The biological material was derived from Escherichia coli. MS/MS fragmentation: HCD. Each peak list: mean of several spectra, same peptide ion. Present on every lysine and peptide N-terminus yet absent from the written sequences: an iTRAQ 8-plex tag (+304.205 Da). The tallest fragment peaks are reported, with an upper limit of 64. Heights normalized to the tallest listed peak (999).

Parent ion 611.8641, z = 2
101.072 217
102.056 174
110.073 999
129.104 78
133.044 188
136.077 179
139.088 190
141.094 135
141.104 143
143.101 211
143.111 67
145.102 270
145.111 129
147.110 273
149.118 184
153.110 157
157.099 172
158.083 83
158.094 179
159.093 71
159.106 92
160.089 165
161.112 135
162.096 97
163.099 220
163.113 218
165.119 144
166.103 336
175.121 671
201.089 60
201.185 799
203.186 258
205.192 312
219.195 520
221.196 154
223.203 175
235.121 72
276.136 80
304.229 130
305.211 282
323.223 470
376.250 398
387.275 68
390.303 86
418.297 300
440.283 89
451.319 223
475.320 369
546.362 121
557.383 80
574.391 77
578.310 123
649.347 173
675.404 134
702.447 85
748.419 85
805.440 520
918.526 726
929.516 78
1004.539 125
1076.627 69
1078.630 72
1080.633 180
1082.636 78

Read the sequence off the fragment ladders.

The precursor, m/z 611.8641 with charge state 2+, has neutral mass 1221.714 Da.

We read the y series from the C-terminus, starting from water plus a proton (19.018):
y1 175.121: +156.103 = R
y? 578.310: +403.189 = an open gap
y? 649.347: +71.037 = A
y? 748.419: +99.072 = V
y? 805.440: +57.021 = G
The last y ion falls 417.28 short of MH+, which corresponds to L/I with the terminal +304.21

Stepping through the b ions from the N-terminus, beginning from a proton (1.007):
b1 418.297: +417.290 = L/I with the terminal +304.21
b2 475.320: +57.023 = G
b3 574.391: +99.071 = V
b? 702.447: +128.056 = a gap that may be Q, or A + G (this step gives no order)

From b 702.447, y 578.310 and the neutral mass: 57.03 = G
From b 702.447, y 175.121 and the neutral mass: 346.16 = an open gap

So far the sequence reads LGVAG<gap 346.16>R, with masses in place of the unread parts. Any L could be I.

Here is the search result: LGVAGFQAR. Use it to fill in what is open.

FQA accounts for the 346.16 gap (calc. 346.164).
The peptide's calculated mass is 1221.714 Da.

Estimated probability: 99%
Matched peaks: 175.12 y1 | 578.31 y5 | 649.35 y6 | 748.42 y7 | 805.44 y8 | 418.30 b1 | 475.32 b2 | 574.39 b3 | 702.45 b5 | 158.09 y1-NH3 | 390.30 a1 | 101.07 imm. Q | 305.21 tag ion